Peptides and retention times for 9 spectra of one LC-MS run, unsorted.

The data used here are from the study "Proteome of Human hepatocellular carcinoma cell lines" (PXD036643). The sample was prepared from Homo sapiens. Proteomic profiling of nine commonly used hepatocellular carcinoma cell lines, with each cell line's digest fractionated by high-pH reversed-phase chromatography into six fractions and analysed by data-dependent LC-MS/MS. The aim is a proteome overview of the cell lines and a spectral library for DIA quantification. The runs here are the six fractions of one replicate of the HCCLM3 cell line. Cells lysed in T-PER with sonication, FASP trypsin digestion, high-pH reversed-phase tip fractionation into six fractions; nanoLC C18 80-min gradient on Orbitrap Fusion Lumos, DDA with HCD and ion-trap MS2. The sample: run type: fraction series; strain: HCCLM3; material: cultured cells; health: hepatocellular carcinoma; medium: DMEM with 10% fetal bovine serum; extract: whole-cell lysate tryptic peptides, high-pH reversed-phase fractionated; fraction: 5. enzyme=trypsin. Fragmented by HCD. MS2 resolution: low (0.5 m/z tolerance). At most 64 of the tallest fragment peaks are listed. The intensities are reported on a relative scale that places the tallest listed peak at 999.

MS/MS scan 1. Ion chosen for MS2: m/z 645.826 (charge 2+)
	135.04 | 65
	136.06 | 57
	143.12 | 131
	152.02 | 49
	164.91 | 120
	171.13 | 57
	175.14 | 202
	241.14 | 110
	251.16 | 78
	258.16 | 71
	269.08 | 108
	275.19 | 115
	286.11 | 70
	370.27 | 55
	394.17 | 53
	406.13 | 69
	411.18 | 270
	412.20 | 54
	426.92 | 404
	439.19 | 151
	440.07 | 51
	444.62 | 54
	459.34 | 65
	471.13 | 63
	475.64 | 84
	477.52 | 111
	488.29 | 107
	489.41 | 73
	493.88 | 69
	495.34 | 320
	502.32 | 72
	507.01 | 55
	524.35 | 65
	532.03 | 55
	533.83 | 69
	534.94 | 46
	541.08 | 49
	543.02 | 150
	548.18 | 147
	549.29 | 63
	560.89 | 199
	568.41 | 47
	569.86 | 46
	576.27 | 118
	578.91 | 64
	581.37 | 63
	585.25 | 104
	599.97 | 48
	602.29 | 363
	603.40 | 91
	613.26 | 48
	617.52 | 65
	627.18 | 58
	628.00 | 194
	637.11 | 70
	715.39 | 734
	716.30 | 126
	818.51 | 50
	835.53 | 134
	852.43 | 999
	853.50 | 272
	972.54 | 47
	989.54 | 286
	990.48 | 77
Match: GLMHHLNNAQR
ID confidence: secure
Other candidates: none in contention
Explained peaks: 852.43: y7 | 715.39: y6 | 426.92: y7++ | 602.29: y5 | 495.34: y8++ | 989.54: y8 | 853.50: y7 13C | 411.18: a4 | 175.14: y1 | 560.89: y9++ | 439.19: b4 | 143.12: a2 | 716.30: y6 13C | 576.27: b5 | 488.29: y4 | 585.25: y5-NH3 | 603.40: y5 13C | 990.48: y8 13C | 286.11: y2-NH3 | 471.13: y4-NH3 | 171.13: b2 | 440.07: b4 13C | 972.54: y8-NH3
Retention time: 15.6 min

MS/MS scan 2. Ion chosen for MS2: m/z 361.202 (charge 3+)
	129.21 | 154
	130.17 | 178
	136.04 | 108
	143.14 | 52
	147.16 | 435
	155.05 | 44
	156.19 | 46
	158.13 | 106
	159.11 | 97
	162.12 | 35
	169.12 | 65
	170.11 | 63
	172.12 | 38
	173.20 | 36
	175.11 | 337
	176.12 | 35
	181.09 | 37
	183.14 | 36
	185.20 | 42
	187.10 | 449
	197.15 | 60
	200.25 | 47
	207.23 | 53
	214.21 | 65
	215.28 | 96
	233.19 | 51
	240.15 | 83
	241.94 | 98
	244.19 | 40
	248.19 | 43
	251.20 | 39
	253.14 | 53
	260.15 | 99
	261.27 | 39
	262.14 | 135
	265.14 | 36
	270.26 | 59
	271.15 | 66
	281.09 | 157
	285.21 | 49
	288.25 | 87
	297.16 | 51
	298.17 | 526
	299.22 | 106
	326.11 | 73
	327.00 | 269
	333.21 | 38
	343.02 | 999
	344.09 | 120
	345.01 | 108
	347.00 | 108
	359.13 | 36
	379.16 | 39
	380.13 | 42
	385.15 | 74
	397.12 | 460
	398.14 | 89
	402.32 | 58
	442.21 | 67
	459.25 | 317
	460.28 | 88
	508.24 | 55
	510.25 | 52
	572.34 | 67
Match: C[Carbamidomethyl]HVILGNLR
ID confidence: secure
Other candidates: none in contention
Explained peaks: 343.02: y6++ | 298.17: b2 | 397.12: b3 | 175.11: y1 | 459.25: y4 | 158.13: y1-NH3 | 398.14: b3 13C | 460.28: y4 13C | 288.25: y2 | 572.34: y5 | 402.32: y3 | 510.25: b4 | 379.16: b3-H2O
Retention time: 33.5 min

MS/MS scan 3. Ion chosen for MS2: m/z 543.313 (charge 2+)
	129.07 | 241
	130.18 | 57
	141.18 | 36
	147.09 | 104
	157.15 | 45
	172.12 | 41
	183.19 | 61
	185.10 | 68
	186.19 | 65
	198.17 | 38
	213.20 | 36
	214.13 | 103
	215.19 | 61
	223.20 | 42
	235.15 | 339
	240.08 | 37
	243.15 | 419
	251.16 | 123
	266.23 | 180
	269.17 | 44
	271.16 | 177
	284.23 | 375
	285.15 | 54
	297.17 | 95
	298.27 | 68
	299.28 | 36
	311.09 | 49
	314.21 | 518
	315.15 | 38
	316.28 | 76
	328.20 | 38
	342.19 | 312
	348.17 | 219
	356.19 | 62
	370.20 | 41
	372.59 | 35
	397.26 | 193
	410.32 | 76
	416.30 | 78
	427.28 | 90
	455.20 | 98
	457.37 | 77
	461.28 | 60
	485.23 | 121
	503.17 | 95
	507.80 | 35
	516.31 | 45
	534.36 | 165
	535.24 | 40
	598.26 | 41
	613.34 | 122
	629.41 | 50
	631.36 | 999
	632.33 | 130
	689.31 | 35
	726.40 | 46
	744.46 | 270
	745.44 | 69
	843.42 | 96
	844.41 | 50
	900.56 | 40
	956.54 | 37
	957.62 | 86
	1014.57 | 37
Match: ELVLQNELK
ID confidence: secure
Other candidates: none in contention
Explained peaks: 631.36: y5 | 314.21: a3 | 243.15: b2 | 342.19: b3 | 744.46: y6 | 129.07: y1-H2O | 534.36: precursor-H2O++ | 632.33: y5 13C | 613.34: y5-H2O | 485.23: y4-H2O | 147.09: y1 | 455.20: b4 | 843.42: y7 | 503.17: y4 | 427.28: a4 | 316.28: y5++ | 745.44: y6 13C | 844.41: y7 13C | 726.40: y6-H2O | 956.54: y8
Retention time: 33.8 min

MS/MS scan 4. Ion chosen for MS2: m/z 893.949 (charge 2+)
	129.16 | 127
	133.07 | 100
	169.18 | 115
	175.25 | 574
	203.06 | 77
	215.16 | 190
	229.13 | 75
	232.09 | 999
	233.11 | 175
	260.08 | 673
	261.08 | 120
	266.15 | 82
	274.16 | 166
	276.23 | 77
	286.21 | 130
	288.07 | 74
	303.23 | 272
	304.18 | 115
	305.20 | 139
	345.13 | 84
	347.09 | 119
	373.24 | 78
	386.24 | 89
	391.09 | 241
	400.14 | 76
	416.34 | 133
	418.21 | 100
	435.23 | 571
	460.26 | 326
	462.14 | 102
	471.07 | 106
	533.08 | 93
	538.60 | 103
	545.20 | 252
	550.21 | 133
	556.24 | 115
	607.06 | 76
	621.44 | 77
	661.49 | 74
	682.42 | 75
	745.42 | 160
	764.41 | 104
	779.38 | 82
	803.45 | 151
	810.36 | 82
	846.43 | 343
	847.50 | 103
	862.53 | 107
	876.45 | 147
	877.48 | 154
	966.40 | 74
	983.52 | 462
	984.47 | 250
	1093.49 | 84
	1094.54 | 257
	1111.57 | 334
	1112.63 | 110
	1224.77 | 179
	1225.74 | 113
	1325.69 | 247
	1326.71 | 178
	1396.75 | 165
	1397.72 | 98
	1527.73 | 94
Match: C[Carbamidomethyl]VMATLQHTAEEIKR
ID confidence: secure
Other candidates: none in contention
Explained peaks: 232.09: a2 | 260.08: b2 | 175.25: y1 | 983.52: y8 | 846.43: y7 | 1111.57: y9 | 303.23: y2 | 1094.54: y9-NH3 | 545.20: b5-H2O | 984.47: y8 13C | 1325.69: y11 | 391.09: b3 | 1224.77: y10 | 1326.71: y11 13C | 1396.75: y12 | 745.42: y6 | 416.34: y3 | 286.21: y2-NH3 | 556.24: y9++ | 1225.74: y10 13C | 1112.63: y9 13C | 764.41: y13++ | 847.50: y7 13C | 462.14: b4 | 133.07: a1 | 1397.72: y12 13C | 1527.73: y13 | 1093.49: y9-H2O | 373.24: b3-H2O | 966.40: y8-NH3
Retention time: 46.0 min

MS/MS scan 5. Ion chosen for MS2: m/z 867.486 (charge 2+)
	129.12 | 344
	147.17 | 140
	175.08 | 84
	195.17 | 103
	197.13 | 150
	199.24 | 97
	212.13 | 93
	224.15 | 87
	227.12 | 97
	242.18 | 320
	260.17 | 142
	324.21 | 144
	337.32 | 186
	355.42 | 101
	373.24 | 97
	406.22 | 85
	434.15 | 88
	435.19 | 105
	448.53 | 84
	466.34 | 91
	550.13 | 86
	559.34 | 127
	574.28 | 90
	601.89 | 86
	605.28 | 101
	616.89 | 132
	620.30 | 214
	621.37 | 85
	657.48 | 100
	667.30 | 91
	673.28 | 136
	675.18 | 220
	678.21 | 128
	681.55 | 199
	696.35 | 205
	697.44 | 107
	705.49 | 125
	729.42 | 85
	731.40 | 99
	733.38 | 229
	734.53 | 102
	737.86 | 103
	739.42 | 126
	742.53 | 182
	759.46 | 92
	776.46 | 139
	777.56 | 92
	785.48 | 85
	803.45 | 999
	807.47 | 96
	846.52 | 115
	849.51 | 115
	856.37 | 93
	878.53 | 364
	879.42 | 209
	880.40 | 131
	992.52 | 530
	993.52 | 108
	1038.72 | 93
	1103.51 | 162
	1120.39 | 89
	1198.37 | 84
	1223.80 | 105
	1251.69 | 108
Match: KLLQMQPAQHGEIIK
ID confidence: secure
Other candidates: none in contention
Explained peaks: 803.45: y14++ | 992.52: y9 | 878.53: y8-NH3 | 129.12: y1-H2O | 242.18: b2 | 879.42: y8-NH3 13C | 696.35: y6 | 337.32: b3-H2O | 742.53: b6 | 260.17: y2 | 147.17: y1 | 559.34: y5 | 993.52: y9 13C | 1251.69: y11 | 697.44: y6 13C | 737.86: b13++ or y13-H2O++ | 373.24: y3 | 807.47: y7-NH3 | 466.34: b4-NH3 | 224.15: b2-H2O | 448.53: y8++
Retention time: 33.6 min

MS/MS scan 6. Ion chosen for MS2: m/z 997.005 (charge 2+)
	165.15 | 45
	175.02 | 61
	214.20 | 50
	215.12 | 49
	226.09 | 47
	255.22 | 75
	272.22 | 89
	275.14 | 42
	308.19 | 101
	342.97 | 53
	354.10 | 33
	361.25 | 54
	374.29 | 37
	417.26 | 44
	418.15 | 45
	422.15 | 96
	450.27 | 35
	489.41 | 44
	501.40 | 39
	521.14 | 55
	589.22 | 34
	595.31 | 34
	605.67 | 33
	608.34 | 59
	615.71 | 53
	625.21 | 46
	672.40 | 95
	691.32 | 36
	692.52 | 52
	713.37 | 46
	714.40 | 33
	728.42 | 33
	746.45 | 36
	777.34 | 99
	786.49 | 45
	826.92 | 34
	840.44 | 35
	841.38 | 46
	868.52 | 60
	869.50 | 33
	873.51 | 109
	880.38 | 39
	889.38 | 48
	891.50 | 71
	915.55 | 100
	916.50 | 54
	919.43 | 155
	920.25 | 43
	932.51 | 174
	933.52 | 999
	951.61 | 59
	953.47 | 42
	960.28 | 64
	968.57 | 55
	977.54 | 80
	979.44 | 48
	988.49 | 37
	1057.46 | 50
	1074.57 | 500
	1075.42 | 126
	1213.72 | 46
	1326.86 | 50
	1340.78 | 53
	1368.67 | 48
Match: FC[Carbamidomethyl]NVELRPPPASPQQPR
ID confidence: secure
Other candidates: none in contention
Explained peaks: 1074.57: y10 | 919.43: b7 | 1075.42: y10 13C | 308.19: b2 | 777.34: y14-H2O++ | 422.15: b3 | 672.40: y12++ | 272.22: y2 | 977.54: y9 | 255.22: y2-NH3 | 891.50: a7 | 175.02: y1 | 608.34: y5-NH3 | 521.14: b4 | 1057.46: y10-NH3 | 1368.67: b12 | 1213.72: y11-NH3 | 625.21: y5 | 786.49: y14++ | 489.41: y9++ | 920.25: b7 13C | 880.38: y8 | 746.45: b6-NH3
Retention time: 38.6 min

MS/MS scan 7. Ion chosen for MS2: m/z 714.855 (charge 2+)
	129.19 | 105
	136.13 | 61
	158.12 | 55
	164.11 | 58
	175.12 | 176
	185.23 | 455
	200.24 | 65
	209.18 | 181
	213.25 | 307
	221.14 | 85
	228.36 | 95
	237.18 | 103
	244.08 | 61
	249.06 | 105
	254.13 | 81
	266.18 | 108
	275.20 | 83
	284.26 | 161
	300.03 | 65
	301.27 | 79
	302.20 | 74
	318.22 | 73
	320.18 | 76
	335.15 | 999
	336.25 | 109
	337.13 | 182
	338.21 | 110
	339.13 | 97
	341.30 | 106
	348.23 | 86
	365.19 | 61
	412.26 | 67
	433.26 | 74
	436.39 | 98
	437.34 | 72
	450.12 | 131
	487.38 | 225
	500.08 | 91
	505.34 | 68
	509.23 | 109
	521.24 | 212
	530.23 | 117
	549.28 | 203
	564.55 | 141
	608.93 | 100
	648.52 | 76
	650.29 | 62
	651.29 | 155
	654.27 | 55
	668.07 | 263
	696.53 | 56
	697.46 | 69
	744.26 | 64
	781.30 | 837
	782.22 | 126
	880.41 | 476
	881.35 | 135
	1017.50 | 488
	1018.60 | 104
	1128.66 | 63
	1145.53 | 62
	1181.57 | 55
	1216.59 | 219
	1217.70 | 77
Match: VIAQHVLSMDC[Carbamidomethyl]R
ID confidence: secure
Other candidates: none in contention
Explained peaks: 335.15: y2 | 781.30: y6 | 1017.50: y8 | 880.41: y7 | 185.23: a2 | 213.25: b2 | 1216.59: y10 | 521.24: a5 | 549.28: b5 | 175.12: y1 | 284.26: b3 | 651.29: y5-NH3 | 881.35: y7 13C | 450.12: y3 | 782.22: y6 13C | 509.23: y8++ | 266.18: b3-H2O | 1018.60: y8 13C | 608.93: y10++ | 1217.70: y10 13C | 648.52: b6 | 433.26: y3-NH3 | 318.22: y2-NH3 | 412.26: b4 | 1145.53: y9 | 650.29: y5-H2O | 158.12: y1-NH3
Retention time: 36.3 min

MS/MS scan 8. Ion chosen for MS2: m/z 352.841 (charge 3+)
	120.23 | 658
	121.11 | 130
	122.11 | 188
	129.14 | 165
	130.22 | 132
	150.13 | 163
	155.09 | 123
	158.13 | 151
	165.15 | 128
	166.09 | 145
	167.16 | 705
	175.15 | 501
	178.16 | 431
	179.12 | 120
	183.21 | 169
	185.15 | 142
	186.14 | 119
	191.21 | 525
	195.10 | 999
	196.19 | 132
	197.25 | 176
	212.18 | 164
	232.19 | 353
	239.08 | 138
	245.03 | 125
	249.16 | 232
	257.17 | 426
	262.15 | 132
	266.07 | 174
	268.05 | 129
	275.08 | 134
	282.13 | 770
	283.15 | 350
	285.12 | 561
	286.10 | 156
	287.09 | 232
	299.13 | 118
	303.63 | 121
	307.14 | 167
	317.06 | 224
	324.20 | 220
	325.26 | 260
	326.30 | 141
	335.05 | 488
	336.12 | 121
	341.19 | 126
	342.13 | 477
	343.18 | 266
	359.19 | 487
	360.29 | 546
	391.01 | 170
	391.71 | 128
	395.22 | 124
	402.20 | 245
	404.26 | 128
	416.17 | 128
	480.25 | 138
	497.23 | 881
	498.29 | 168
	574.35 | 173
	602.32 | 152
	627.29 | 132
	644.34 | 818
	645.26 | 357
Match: AFGHFHQGR
ID confidence: secure
Other candidates: none in contention
Explained peaks: 497.23: y4 | 644.34: y5 | 120.23: imm F | 360.29: y3 | 191.21: a2 | 175.15: y1 | 645.26: y5 13C | 232.19: y2 | 249.16: y4++ | 498.29: y4 13C | 158.13: y1-NH3 | 395.22: b4-H2O
Retention time: 15.7 min

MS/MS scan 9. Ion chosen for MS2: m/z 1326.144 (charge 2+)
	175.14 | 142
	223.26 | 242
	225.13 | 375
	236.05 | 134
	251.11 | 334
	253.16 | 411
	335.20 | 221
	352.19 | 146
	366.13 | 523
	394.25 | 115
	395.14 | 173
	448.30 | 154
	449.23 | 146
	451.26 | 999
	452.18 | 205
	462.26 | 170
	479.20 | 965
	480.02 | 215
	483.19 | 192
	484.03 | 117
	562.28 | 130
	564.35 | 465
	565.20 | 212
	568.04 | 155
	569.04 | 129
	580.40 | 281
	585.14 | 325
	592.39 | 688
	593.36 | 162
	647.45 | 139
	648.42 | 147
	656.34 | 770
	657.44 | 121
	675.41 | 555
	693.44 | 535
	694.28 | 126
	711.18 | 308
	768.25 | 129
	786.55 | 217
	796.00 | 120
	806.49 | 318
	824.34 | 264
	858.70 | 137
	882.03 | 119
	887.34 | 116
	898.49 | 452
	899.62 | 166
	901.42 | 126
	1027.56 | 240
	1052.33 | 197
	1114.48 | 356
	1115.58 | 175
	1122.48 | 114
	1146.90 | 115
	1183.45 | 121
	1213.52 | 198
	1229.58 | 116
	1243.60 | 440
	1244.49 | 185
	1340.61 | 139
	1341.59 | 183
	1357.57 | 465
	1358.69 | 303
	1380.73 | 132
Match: ILDHLTMIDNKNESELEAHLC[Carbamidomethyl]R
ID confidence: secure
Other candidates: none in contention
Explained peaks: 451.26: a4 | 479.20: b4 | 656.34: y5 | 592.39: b5 | 675.41: b6-H2O | 693.44: b6 | 1357.57: y11 | 564.35: a5 | 898.49: y7 | 1243.60: y10 | 1114.48: y9 | 585.14: y4 | 806.49: b7-H2O | 1358.69: y11 13C | 824.34: b7 | 1027.56: y8 | 335.20: y2 | 480.02: b4 13C | 1244.49: y10 13C | 1115.58: y9 13C | 462.26: b4-NH3 | 899.62: y7 13C | 593.36: b5 13C | 448.30: y3 | 175.14: y1 | 1340.61: y11-NH3 | 1380.73: a12 | 694.28: b6 13C | 657.44: y5 13C
Retention time: 53.7 min